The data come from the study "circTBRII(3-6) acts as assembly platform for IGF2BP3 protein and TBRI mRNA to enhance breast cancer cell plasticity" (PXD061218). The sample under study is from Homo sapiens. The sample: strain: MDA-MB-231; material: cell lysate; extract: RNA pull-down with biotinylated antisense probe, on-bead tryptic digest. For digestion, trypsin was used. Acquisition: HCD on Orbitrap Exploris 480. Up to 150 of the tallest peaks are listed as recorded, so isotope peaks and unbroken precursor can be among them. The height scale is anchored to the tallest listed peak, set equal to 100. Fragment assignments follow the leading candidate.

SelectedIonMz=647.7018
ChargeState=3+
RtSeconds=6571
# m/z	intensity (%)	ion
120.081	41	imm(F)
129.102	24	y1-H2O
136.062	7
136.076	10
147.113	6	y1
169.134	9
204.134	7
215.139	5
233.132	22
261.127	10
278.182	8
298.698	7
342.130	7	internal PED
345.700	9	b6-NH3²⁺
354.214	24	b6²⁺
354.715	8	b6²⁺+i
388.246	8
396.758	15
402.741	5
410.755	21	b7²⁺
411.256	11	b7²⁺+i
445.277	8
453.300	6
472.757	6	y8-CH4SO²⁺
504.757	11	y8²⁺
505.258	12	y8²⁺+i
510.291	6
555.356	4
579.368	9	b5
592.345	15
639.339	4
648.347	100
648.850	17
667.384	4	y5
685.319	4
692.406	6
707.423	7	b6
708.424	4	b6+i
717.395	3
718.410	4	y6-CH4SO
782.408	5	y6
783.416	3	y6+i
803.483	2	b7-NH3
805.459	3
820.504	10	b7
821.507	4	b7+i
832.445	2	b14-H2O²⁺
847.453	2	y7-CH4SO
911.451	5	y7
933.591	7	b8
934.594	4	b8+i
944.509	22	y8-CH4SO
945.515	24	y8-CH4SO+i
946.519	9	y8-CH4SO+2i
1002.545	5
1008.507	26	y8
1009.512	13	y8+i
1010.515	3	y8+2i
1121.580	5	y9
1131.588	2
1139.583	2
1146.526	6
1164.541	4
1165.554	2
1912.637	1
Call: KSLLHQLLPEDFLM[+15.9949]LK
P(correct): 0.99
Other possibilities: n/a
Elemental formula: C90H149N21O24S
Monoisotopic mass: 1940.0805 Da
Error: +1.6 ppm
Cleavages seen: 8 of 15
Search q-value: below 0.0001
Residues the ladder does not order: K1-H5, F12-L15